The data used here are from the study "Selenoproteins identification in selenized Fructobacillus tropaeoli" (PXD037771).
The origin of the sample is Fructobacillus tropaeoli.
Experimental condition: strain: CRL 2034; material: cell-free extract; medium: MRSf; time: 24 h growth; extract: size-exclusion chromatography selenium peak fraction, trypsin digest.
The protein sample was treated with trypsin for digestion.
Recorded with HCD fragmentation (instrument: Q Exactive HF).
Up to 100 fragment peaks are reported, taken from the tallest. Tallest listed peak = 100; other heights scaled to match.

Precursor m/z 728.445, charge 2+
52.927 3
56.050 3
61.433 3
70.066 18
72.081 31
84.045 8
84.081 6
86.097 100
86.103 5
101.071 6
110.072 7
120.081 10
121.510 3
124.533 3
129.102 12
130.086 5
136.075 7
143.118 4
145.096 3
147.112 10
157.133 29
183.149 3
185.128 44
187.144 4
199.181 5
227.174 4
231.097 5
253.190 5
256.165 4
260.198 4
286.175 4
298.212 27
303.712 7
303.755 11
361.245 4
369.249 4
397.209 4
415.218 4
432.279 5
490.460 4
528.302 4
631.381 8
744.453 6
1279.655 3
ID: ALLATEILAQATLK
ID confidence: very high, 99%
Alternative assignments: none close
Modifications: none
Chemical formula: C66H118N16O20
Calculated mass: 1454.8708 Da
Matched intensity: 66%
Cleavages seen: 9 of 13
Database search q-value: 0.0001
From protein: 33 kDa chaperonin (hslO, A0ABN9YQT4)
Position in protein: 46-59
Species: Fructobacillus tropaeoli
Observed mass: 1454.875 Da
Residues the ladder does not order: A1-L2, T5-I7, A9-Q10
What each peak is: imm. L/I 86.097 | b2 185.128 | a2 157.133 | b3 298.212 | y1-18 129.102 | y1 147.112 | y6 631.381 | imm. E-18 84.045 | y7 744.453 | imm. Q 101.071 | imm. K-17 84.081 | int(LL-28) 199.181 | y4 432.279 | int(TE) 231.097 | y1-17 130.086 | int(LATE) 415.218 | y3 361.245 | y2 260.198 | int(LL) 227.174 | b4 369.249 | int(LAT) 286.175